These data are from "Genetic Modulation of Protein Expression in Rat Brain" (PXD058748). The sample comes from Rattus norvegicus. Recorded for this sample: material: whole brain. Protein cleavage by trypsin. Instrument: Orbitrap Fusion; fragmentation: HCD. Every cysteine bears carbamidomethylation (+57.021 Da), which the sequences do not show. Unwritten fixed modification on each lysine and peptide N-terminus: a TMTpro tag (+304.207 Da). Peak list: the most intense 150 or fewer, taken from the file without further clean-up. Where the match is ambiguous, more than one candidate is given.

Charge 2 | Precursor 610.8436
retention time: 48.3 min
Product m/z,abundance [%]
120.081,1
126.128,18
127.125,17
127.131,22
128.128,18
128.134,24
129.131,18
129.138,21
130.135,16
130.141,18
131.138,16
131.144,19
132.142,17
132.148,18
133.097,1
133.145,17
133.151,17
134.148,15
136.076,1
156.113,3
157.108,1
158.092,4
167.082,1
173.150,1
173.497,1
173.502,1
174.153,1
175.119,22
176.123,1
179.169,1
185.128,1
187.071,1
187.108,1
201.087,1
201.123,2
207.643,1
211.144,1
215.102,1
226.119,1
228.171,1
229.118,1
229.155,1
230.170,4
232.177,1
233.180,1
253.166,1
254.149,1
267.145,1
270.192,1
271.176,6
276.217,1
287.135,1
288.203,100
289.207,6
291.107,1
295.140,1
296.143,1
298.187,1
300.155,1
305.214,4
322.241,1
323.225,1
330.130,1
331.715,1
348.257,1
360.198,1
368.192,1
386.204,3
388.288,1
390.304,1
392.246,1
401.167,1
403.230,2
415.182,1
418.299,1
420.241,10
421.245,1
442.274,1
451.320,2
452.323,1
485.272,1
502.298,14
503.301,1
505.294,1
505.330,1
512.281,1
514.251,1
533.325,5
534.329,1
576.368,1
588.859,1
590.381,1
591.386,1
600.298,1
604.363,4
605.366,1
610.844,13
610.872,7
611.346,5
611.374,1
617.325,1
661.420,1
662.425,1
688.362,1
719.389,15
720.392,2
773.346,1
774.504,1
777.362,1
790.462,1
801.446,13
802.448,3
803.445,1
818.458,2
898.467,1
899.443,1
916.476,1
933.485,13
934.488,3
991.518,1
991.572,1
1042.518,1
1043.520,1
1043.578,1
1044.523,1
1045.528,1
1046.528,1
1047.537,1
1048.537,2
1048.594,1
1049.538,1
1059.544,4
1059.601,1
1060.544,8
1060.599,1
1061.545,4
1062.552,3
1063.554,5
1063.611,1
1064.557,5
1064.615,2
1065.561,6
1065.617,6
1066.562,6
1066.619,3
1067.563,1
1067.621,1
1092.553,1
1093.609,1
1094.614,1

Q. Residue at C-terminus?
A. It is arginine (R).

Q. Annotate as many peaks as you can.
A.
mz,ion
175.119,y1 +R
288.203,y2 +L
403.230,y3 +D
502.298,y4 +V
617.325,y5 +D
688.362,y6 +A
801.446,y7 +L
420.241,b1 +D
533.325,b2 +L
604.363,b3 +A
719.389,b4 +D
818.458,b5 +V
933.485,b6 +D
157.108,y1-H2O
158.092,y1-NH3
270.192,y2-H2O
271.176,y2-NH3
386.204,y3-NH3
485.272,y4-NH3
600.298,y5-NH3
392.246,a1
505.330,a2
576.368,a3
790.462,a5
610.844,parent++
185.128,internal LA
187.071,internal AD
187.108,internal DV-CO
201.123,internal DL-CO
215.102,internal DV
229.118,internal DL
300.155,internal LAD
330.130,internal DVD
401.167,internal ADVD
305.214,whole tag
126.128,reporter
127.125,reporter
127.131,reporter
128.128,reporter
128.134,reporter
129.131,reporter
129.138,reporter
130.135,reporter
130.141,reporter
131.138,reporter
131.144,reporter
132.142,reporter
132.148,reporter
133.145,reporter
133.151,reporter
134.148,reporter
176.123,y1 M+1
289.207,y2 M+1
421.245,b1 M+1
503.301,y4 M+1
534.329,b2 M+1
605.366,b3 M+1
611.346,parent++ M+1
720.392,b4 M+1
802.448,y7 M+1
803.445,y7 M+2
934.488,b6 M+1

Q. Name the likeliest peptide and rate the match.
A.
* DLADVDLR (99%)

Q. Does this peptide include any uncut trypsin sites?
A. No missed cleavages.

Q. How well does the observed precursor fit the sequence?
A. Referenced to the computed m/z of 610.8439, the error is -0.5 ppm.

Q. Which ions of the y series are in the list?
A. y1, y2, y3, y4, y5, y6 and y7.